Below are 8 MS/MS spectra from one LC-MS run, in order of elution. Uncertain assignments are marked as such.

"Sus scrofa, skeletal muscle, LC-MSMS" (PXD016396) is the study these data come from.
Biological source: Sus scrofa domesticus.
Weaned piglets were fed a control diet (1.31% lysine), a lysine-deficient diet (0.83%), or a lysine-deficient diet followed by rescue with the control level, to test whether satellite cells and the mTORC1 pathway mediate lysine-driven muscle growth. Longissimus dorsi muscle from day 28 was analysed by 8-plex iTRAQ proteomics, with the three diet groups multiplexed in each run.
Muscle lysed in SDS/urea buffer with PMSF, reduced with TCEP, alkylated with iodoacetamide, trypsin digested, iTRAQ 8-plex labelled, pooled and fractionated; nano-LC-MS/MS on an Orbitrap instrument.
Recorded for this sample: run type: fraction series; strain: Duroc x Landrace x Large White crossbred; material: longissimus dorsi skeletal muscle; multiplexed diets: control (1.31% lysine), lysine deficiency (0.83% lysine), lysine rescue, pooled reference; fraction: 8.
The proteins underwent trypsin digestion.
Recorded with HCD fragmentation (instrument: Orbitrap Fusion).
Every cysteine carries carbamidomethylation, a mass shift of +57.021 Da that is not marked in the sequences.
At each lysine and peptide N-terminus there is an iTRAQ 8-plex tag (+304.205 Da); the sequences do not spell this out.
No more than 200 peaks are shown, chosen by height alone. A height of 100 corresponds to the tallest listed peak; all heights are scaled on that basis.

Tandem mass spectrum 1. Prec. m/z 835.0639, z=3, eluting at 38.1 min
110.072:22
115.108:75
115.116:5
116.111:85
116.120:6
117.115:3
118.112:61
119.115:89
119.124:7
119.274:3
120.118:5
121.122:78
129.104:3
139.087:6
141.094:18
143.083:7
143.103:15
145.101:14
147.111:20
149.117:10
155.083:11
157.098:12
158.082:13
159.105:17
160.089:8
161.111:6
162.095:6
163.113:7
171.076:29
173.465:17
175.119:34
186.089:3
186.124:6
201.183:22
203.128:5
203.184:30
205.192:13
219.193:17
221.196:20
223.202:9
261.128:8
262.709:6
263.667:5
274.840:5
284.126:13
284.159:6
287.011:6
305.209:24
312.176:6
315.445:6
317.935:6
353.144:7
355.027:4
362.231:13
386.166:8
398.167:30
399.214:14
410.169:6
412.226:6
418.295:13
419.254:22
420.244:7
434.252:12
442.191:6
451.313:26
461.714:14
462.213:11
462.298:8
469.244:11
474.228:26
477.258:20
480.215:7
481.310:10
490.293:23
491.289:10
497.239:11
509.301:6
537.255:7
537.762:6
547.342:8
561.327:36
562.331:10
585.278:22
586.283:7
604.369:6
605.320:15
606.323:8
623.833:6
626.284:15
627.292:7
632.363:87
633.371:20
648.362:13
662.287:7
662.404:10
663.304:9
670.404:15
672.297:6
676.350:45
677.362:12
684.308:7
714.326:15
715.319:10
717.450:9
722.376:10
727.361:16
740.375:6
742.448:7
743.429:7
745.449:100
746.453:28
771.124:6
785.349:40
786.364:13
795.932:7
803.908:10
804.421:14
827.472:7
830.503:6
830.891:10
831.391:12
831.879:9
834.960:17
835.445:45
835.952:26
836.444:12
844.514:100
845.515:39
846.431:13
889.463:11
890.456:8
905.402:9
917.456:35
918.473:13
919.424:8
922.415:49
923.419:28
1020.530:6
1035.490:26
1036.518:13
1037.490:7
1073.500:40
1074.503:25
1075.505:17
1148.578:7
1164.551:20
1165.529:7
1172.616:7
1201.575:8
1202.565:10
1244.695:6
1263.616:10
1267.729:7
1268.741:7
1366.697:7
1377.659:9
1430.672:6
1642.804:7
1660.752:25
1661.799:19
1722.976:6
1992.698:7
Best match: GDAGAP(ox)GAP(ox)GSQGAP(ox)GLQGMP(ox)GER, 30% or GDAGAP(ox)GAP(ox)GSQGAPGLQGM(ox)P(ox)GER, 5% or other, 65%
Fragment assignments under the best match: 175.119 = y1 | 474.228 = y4 | 662.287 = y6 | 1073.500 = y10 | 537.255 = y10 2+ | 1201.575 = y12 | 362.231 = b1 | 477.258 = b2 | 605.320 = b4 | 676.350 = b5 | 846.431 = b7 | 917.456 = b8 | 1430.672 = b14 | 785.349 = y16-NH3 2+ | 905.402 = y19-H2O 2+ | 648.362 = a5 | 889.463 = a8 | 305.209 = intact tag | 115.108 = tag reporter | 115.116 = tag reporter | 116.111 = tag reporter | 116.120 = tag reporter | 117.115 = tag reporter | 118.112 = tag reporter | 119.115 = tag reporter | 120.118 = tag reporter | 121.122 = tag reporter | 537.762 = y10 2+ isotope | 606.323 = b4 isotope | 1074.503 = y10 isotope | 1075.505 = y10 2nd isotope

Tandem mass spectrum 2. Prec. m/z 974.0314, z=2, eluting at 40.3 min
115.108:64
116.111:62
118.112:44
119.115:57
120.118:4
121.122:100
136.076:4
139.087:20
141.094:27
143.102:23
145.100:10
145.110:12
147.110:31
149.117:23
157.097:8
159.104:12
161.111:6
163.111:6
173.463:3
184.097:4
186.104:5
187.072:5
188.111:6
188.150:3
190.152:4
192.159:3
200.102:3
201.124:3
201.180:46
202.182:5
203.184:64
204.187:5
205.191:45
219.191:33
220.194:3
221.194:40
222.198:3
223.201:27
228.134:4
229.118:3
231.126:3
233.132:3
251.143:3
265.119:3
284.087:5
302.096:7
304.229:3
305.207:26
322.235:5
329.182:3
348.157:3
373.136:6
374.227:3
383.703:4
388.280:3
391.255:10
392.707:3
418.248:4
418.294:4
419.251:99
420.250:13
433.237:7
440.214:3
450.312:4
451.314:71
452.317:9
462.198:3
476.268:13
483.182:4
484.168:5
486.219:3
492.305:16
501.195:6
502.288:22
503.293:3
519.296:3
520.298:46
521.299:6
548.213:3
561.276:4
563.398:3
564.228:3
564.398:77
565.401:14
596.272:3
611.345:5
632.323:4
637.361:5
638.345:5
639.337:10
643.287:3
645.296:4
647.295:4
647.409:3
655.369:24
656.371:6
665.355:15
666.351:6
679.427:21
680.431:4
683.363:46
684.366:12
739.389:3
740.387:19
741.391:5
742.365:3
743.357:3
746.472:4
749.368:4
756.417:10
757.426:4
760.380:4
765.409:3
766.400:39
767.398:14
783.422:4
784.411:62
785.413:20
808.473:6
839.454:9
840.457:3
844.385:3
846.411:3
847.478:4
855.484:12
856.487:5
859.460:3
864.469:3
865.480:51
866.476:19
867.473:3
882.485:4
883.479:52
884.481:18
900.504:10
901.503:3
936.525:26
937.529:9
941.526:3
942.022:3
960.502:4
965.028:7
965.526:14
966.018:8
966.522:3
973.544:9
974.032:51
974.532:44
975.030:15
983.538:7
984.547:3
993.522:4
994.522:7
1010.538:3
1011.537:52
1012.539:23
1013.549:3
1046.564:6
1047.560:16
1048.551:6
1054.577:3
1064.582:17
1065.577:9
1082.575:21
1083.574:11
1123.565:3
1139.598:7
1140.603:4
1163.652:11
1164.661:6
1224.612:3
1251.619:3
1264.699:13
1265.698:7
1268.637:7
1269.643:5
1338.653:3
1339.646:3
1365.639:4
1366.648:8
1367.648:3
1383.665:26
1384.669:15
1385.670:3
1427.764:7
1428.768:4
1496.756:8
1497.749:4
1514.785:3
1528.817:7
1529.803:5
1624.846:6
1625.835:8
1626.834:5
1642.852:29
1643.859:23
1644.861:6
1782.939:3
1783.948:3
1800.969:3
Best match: NTYTVQAGEDLK, 99%
Modified residues: only the fixed ones; Termini: one end was not made by the enzyme; Order taken from the database: none
Fragment assignments: 451.314 = y1 | 564.398 = y2 | 679.427 = y3 | 808.473 = y4 | 865.480 = y5 | 936.525 = y6 | 1064.582 = y7 | 1163.652 = y8 | 1264.699 = y9 | 1427.764 = y10 | 1528.817 = y11 | 419.251 = b1 | 520.298 = b2 | 683.363 = b3 | 784.411 = b4 | 883.479 = b5 | 1011.537 = b6 | 1082.575 = b7 | 1139.598 = b8 | 1268.637 = b9 | 1383.665 = b10 | 1496.756 = b11 | 847.478 = y5-H2O | 1046.564 = y7-H2O | 1047.560 = y7-NH3 | 502.288 = b2-H2O | 665.355 = b3-H2O | 766.400 = b4-H2O | 993.522 = b6-H2O | 1251.619 = b9-NH3 | 1365.639 = b10-H2O | 1366.648 = b10-NH3 | 391.255 = a1 | 492.305 = a2 | 655.369 = a3 | 756.417 = a4 | 855.484 = a5 | 983.538 = a6 | 1054.577 = a7 | 965.028 = p-H2O 2+ | 965.526 = p-NH3 2+ | 974.032 = p 2+ | 187.072 = int. GE | 200.102 = int. QA | 201.124 = int. TV | 228.134 = int. VQ | 229.118 = int. DL | 265.119 = int. TY | 284.087 = int. GED-H2O | 302.096 = int. GED | 329.182 = int. TVQ | 373.136 = int. AGED | 136.076 = immonium Y | 115.108 = tag reporter | 116.111 = tag reporter | 118.112 = tag reporter | 119.115 = tag reporter | 120.118 = tag reporter | 121.122 = tag reporter | 420.250 = b1 isotope | 452.317 = y1 isotope | 503.293 = b2-H2O isotope | 521.299 = b2 isotope | 565.401 = y2 isotope | 656.371 = a3 isotope | 680.431 = y3 isotope | 684.366 = b3 isotope | 757.426 = a4 isotope | 767.398 = b4-H2O isotope | 785.413 = b4 isotope | 856.487 = a5 isotope | 866.476 = y5 isotope | 867.473 = y5 2nd isotope | 884.481 = b5 isotope | 937.529 = y6 isotope | 974.532 = p 2+ isotope | 975.030 = p 2+ 2nd isotope | 984.547 = a6 isotope | 1012.539 = b6 isotope | 1013.549 = b6 2nd isotope | 1065.577 = y7 isotope | 1083.574 = b7 isotope | 1140.603 = b8 isotope | 1164.661 = y8 isotope | 1265.698 = y9 isotope | 1269.643 = b9 isotope | 1367.648 = b10-NH3 isotope | 1384.669 = b10 isotope | 1385.670 = b10 2nd isotope | 1428.768 = y10 isotope | 1497.749 = b11 isotope

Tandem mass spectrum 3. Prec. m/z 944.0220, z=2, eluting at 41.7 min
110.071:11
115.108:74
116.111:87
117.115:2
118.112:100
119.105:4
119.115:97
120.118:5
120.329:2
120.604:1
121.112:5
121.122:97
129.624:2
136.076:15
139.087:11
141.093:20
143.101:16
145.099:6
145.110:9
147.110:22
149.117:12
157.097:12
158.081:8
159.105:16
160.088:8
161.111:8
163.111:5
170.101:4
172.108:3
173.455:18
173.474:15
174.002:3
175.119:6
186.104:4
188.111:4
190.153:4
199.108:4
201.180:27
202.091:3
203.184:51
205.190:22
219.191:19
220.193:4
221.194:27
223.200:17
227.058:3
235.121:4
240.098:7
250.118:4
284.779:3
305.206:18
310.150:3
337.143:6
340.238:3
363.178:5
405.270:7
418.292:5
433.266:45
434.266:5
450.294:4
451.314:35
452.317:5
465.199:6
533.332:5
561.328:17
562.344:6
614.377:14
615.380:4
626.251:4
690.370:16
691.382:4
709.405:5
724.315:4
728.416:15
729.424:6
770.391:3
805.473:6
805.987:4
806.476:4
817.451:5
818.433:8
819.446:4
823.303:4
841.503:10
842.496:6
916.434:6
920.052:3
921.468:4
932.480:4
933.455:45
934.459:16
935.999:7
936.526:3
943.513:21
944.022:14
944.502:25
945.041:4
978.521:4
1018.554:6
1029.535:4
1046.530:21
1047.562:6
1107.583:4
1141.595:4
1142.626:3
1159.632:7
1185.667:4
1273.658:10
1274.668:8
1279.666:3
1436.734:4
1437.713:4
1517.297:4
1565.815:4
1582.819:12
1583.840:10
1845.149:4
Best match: QQEQN(deam)IINYK, 99%
Modified residues: deamidation on N5; Order taken from the database: none
Fragment assignments: 451.314 = y1 | 614.377 = y2 | 728.416 = y3 | 841.503 = y4 | 433.266 = b1 | 561.328 = b2 | 690.370 = b3 | 818.433 = b4 | 933.455 = b5 | 1046.530 = b6 | 1159.632 = b7 | 1273.658 = b8 | 1436.734 = b9 | 916.434 = b5-NH3 | 1141.595 = b7-H2O | 405.270 = a1 | 533.332 = a2 | 944.022 = p 2+ | 136.076 = immonium Y | 115.108 = tag reporter | 116.111 = tag reporter | 117.115 = tag reporter | 118.112 = tag reporter | 119.105 = tag reporter | 119.115 = tag reporter | 120.118 = tag reporter | 121.112 = tag reporter | 121.122 = tag reporter | 434.266 = b1 isotope | 452.317 = y1 isotope | 615.380 = y2 isotope | 729.424 = y3 isotope | 934.459 = b5 isotope | 1274.668 = b8 isotope

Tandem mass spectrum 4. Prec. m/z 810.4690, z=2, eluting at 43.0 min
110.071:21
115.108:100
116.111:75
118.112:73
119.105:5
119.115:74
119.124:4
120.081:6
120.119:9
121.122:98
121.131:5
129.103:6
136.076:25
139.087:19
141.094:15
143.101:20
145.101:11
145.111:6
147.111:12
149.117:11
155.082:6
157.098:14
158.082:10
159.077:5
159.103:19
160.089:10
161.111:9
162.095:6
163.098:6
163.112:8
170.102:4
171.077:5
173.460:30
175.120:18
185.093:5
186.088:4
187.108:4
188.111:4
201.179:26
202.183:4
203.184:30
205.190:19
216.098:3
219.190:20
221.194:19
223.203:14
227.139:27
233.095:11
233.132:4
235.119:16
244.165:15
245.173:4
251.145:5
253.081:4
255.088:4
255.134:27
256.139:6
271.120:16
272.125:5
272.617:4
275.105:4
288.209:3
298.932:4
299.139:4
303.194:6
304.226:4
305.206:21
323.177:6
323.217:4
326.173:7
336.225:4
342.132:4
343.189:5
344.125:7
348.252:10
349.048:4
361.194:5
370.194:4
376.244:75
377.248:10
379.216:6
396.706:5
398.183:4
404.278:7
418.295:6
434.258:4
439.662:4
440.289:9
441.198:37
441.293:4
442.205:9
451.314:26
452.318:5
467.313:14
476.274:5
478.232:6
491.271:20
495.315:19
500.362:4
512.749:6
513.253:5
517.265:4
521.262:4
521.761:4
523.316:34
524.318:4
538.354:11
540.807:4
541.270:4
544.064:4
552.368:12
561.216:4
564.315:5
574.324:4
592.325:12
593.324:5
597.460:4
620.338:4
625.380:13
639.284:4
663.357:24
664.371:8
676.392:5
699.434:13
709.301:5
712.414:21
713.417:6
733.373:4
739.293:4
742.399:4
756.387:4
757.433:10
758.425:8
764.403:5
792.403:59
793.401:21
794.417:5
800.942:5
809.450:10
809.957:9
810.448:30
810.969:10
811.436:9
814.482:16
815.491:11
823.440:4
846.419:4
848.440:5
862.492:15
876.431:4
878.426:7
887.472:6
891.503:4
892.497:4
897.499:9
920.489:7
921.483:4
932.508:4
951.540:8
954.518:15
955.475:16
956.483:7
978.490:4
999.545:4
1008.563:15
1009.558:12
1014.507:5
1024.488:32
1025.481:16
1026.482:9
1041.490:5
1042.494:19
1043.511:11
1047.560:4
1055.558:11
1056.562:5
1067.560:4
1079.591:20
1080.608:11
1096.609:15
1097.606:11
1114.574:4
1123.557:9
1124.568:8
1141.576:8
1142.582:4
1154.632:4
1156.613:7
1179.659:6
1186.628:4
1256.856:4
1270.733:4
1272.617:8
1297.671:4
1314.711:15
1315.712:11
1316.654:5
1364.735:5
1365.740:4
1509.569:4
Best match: AFPHYFTK selected as M+1, 99%
Modified residues: only the fixed ones; Protein match: Cytochrome b-c1 complex subunit 8 (UQCRQ, A0A8D0SHY6); Order taken from the database: none
Fragment assignments: 451.314 = y1 | 552.368 = y2 | 699.434 = y3 | 862.492 = y4 | 999.545 = y5 | 1096.609 = y6 | 376.244 = b1 | 523.316 = b2 | 757.433 = b4 | 379.216 = b4 2+ | 920.489 = b5 | 1067.560 = b6 | 491.271 = y5-H2O 2+ | 1079.591 = y6-NH3 | 348.252 = a1 | 495.315 = a2 | 892.497 = a5 | 800.942 = p-H2O 2+ | 809.957 = p 2+ | 398.183 = int. PHY | 110.071 = immonium H | 136.076 = immonium Y | 115.108 = tag reporter | 116.111 = tag reporter | 118.112 = tag reporter | 119.105 = tag reporter | 119.115 = tag reporter | 120.119 = tag reporter | 121.122 = tag reporter | 377.248 = b1 isotope | 452.318 = y1 isotope | 524.318 = b2 isotope | 1097.606 = y6 isotope

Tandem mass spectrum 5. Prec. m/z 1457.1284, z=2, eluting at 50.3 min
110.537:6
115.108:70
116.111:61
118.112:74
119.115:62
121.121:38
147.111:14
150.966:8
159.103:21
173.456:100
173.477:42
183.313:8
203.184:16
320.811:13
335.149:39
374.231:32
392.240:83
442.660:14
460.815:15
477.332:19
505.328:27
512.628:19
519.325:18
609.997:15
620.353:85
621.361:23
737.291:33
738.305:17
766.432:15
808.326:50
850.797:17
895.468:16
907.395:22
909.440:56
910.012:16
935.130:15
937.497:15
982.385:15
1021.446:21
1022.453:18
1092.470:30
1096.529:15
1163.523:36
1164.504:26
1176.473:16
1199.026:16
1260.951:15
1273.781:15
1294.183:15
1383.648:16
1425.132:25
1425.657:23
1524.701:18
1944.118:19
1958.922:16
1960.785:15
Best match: SLDSSDM(ox)GNYTCVAANVAGSEECR, 90%
Modified residues: oxidation on M7; Termini: one end was not made by the enzyme; Order taken from the database: S4-D6, M7-V13, G19-E22, C23-R24
Fragment assignments: 335.149 = y2 | 737.291 = y6 | 808.326 = y7 | 907.395 = y8 | 1021.446 = y9 | 1092.470 = y10 | 1163.523 = y11 | 392.240 = b1 | 505.328 = b2 | 620.353 = b3 | 909.440 = b6 | 477.332 = a2 | 1425.132 = p-CH4SO 2+ | 115.108 = tag reporter | 116.111 = tag reporter | 118.112 = tag reporter | 119.115 = tag reporter | 121.121 = tag reporter | 621.361 = b3 isotope | 1022.453 = y9 isotope

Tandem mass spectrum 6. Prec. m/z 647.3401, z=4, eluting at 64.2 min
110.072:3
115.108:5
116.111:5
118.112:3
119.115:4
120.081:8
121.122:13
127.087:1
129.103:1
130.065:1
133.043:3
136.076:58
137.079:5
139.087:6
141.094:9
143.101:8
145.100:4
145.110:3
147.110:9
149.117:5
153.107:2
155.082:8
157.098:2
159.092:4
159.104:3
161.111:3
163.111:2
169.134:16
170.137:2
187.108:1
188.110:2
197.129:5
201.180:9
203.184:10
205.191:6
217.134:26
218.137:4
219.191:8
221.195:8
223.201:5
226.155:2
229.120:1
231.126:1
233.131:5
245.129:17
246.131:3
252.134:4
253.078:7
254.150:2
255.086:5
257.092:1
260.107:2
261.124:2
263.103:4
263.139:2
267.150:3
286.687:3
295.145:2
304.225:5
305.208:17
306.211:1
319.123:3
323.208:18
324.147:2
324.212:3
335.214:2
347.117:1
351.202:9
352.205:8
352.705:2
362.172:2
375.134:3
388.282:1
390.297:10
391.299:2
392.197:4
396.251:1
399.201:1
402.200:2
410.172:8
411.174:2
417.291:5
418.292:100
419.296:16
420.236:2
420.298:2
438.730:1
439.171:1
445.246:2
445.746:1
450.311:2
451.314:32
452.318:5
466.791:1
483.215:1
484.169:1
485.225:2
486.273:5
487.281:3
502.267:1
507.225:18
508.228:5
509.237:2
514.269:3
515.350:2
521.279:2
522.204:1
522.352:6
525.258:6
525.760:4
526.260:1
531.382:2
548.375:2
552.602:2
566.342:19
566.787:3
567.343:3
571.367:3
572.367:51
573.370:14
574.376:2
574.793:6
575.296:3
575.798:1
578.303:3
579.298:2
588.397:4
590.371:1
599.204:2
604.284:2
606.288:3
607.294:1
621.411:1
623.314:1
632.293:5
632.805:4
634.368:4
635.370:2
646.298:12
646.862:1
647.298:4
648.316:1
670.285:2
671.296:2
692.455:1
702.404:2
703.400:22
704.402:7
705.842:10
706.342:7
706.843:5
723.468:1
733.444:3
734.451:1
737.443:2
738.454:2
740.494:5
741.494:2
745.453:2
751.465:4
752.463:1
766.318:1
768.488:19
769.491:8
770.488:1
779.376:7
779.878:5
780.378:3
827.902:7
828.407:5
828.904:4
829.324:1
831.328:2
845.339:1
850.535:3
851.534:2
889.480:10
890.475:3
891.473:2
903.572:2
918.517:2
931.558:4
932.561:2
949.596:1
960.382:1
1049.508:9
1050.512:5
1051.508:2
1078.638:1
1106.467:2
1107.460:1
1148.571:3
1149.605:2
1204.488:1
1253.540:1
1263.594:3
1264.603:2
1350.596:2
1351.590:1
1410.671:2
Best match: LPGPVYPFFDVCWHDK selected as M+1, 99%
Modified residues: only the fixed ones; Order taken from the database: P4-V5
Fragment assignments: 451.314 = y1 | 566.342 = y2 | 703.400 = y3 | 889.480 = y4 | 445.246 = y4 2+ | 1049.508 = y5 | 525.258 = y5 2+ | 1148.571 = y6 | 574.793 = y6 2+ | 1263.594 = y7 | 632.293 = y7 2+ | 1410.671 = y8 | 705.842 = y8 2+ | 779.376 = y9 2+ | 827.902 = y10 2+ | 418.292 = b1 | 515.350 = b2 | 572.367 = b3 | 768.488 = b5 | 931.558 = b6 | 390.297 = a1 | 740.494 = a5 | 127.087 = int. PG-CO | 155.082 = int. PG | 169.134 = int. PV-CO | 197.129 = int. PV | 217.134 = int. PF-CO | 245.129 = int. PF | 252.134 = int. PGP | 254.150 = int. GPV | 260.107 = int. VC | 261.124 = int. YP | 263.103 = int. FD | 263.139 = int. VY | 267.150 = int. FF-CO | 295.145 = int. FF | 319.123 = int. CW-CO | 347.117 = int. CW | 351.202 = int. PGPV | 362.172 = int. FDV | 375.134 = int. DVC | 392.197 = int. PFF | 410.172 = int. FFD | 439.171 = int. WHD | 507.225 = int. PFFD | 509.237 = int. FFDV | 599.204 = int. CWHD | 606.288 = int. PFFDV | 766.318 = int. PFFDVC | 110.072 = immonium H | 133.043 = immonium C(cam) | 136.076 = immonium Y | 159.092 = immonium W | 115.108 = tag reporter | 116.111 = tag reporter | 118.112 = tag reporter | 119.115 = tag reporter | 121.122 = tag reporter | 137.079 = immonium Y isotope | 170.137 = int. PV-CO isotope | 218.137 = int. PF-CO isotope | 246.131 = int. PF isotope | 391.299 = a1 isotope | 411.174 = int. FFD isotope | 419.296 = b1 isotope | 420.298 = b1 2nd isotope | 445.746 = y4 2+ isotope | 452.318 = y1 isotope | 508.228 = int. PFFD isotope | 525.760 = y5 2+ isotope | 526.260 = y5 2+ 2nd isotope | 567.343 = y2 isotope | 573.370 = b3 isotope | 574.376 = b3 2nd isotope | 575.296 = y6 2+ isotope | 575.798 = y6 2+ 2nd isotope | 607.294 = int. PFFDV isotope | 704.402 = y3 isotope | 706.342 = y8 2+ isotope | 706.843 = y8 2+ 2nd isotope | 741.494 = a5 isotope | 769.491 = b5 isotope | 770.488 = b5 2nd isotope | 779.878 = y9 2+ isotope | 780.378 = y9 2+ 2nd isotope | 828.407 = y10 2+ isotope | 828.904 = y10 2+ 2nd isotope | 890.475 = y4 isotope | 891.473 = y4 2nd isotope | 932.561 = b6 isotope | 1050.512 = y5 isotope | 1051.508 = y5 2nd isotope | 1264.603 = y7 isotope

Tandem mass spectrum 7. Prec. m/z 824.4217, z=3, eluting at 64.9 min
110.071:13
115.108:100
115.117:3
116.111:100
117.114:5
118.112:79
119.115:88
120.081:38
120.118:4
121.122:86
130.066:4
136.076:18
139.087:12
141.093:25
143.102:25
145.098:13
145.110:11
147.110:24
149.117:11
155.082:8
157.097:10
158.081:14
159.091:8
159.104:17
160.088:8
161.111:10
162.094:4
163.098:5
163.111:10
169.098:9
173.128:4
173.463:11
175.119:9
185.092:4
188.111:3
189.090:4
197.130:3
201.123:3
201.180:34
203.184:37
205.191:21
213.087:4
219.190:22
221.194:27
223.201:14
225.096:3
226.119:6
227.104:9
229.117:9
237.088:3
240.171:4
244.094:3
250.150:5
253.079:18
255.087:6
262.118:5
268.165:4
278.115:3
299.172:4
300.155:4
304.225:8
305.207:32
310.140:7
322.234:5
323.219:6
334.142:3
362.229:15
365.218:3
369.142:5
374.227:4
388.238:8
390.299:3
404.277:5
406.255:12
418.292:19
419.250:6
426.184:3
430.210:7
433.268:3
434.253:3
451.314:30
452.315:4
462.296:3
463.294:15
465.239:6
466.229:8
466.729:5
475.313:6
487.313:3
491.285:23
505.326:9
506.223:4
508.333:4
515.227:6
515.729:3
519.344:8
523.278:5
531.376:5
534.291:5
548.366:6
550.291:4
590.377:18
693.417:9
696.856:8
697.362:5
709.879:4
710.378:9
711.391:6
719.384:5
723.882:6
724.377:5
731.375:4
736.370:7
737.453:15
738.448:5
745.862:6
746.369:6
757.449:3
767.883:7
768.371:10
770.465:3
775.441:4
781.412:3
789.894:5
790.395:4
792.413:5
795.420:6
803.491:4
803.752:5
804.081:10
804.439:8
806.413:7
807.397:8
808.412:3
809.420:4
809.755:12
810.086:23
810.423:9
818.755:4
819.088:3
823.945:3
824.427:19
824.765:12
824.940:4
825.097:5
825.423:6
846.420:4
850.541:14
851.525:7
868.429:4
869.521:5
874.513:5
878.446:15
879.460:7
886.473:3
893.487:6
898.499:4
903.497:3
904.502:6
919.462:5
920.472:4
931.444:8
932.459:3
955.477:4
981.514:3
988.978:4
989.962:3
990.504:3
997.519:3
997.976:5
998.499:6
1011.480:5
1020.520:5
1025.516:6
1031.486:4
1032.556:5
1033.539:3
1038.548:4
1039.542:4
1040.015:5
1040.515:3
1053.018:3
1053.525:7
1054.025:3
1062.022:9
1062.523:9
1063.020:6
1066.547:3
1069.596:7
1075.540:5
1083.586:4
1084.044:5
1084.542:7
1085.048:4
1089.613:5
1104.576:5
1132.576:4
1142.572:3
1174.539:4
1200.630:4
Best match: NMWAAFPPDVGGNVD(-h2o)YK, 35% or other, 65%
Fragment assignments: 451.314 = y1 | 711.391 = y3 | 981.514 = y6 | 1038.548 = y7 | 723.882 = y11 2+ | 868.429 = y14 2+ | 419.250 = b1 | 550.291 = b2 | 736.370 = b3 | 807.397 = b4 | 878.446 = b5 | 1025.516 = b6 | 1020.520 = y7-H2O | 997.519 = a6 | 818.755 = p-NH3 3+ | 136.076 = immonium Y | 159.091 = immonium W | 115.108 = tag reporter | 115.117 = tag reporter | 116.111 = tag reporter | 117.114 = tag reporter | 118.112 = tag reporter | 119.115 = tag reporter | 120.118 = tag reporter | 121.122 = tag reporter | 452.315 = y1 isotope | 724.377 = y11 2+ isotope | 819.088 = p-NH3 3+ isotope | 1039.542 = y7 isotope

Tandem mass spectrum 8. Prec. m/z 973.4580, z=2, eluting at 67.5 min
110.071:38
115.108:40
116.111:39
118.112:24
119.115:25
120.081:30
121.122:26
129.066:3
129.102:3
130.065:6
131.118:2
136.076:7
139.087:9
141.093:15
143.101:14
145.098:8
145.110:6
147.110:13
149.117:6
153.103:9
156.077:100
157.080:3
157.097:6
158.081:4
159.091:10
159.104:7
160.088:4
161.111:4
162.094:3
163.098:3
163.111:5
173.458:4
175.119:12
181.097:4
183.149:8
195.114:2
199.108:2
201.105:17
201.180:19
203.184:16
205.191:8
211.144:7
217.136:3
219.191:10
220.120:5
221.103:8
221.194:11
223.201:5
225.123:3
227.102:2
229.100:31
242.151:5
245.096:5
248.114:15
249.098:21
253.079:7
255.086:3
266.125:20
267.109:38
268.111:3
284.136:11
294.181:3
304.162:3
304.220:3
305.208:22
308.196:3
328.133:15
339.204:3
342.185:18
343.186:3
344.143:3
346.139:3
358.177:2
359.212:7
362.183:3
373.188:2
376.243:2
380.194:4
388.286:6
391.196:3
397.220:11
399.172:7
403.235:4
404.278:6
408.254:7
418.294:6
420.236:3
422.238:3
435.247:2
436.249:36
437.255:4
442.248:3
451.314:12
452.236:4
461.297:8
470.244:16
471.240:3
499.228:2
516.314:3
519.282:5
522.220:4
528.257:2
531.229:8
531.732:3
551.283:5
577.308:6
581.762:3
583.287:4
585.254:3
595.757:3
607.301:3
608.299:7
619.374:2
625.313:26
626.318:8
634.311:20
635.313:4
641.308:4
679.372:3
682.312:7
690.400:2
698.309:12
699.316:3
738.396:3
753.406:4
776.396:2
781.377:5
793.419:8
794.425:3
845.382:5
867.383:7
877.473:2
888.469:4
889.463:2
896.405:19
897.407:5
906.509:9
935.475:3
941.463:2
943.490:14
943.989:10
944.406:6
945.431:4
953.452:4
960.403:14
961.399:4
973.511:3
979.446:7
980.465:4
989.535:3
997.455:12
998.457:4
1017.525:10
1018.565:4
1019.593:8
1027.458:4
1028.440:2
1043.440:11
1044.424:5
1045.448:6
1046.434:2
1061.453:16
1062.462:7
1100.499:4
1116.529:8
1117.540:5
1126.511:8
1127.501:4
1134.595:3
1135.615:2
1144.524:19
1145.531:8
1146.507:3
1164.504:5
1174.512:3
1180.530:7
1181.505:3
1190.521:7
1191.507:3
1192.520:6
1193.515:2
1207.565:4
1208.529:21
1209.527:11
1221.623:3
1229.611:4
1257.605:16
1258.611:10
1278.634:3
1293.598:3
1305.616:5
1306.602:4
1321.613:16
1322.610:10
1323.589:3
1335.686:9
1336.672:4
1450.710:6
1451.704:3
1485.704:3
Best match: MM(ox)DFDTFLPMLQH, 95%
Modified residues: oxidation on M2; Termini: one end was not made by the enzyme; Order taken from the database: none
Fragment assignments: 156.077 = y1 | 284.136 = y2 | 397.220 = y3 | 528.257 = y4 | 625.313 = y5 | 738.396 = y6 | 551.283 = y9 2+ | 682.312 = y11 2+ | 436.249 = b1 | 583.287 = b2 | 698.309 = b3 | 845.382 = b4 | 960.403 = b5 | 1061.453 = b6 | 1208.529 = b7 | 1321.613 = b8 | 266.125 = y2-H2O | 267.109 = y2-NH3 | 380.194 = y3-NH3 | 896.405 = b5-CH4SO | 997.455 = b6-CH4SO | 1043.440 = b6-H2O | 1144.524 = b7-CH4SO | 1190.521 = b7-H2O | 1257.605 = b8-CH4SO | 1485.704 = b10-CH4SO | 408.254 = a1 | 1180.530 = a7 | 941.463 = p-CH4SO 2+ | 342.185 = int. LPM | 373.188 = int. MLQ | 470.244 = int. PMLQ | 110.071 = immonium H | 115.108 = tag reporter | 116.111 = tag reporter | 118.112 = tag reporter | 119.115 = tag reporter | 121.122 = tag reporter | 157.080 = y1 isotope | 268.111 = y2-NH3 isotope | 343.186 = int. LPM isotope | 437.255 = b1 isotope | 626.318 = y5 isotope | 699.316 = b3 isotope | 897.407 = b5-CH4SO isotope | 961.399 = b5 isotope | 998.457 = b6-CH4SO isotope | 1062.462 = b6 isotope | 1145.531 = b7-CH4SO isotope | 1209.527 = b7 isotope | 1258.611 = b8-CH4SO isotope | 1322.610 = b8 isotope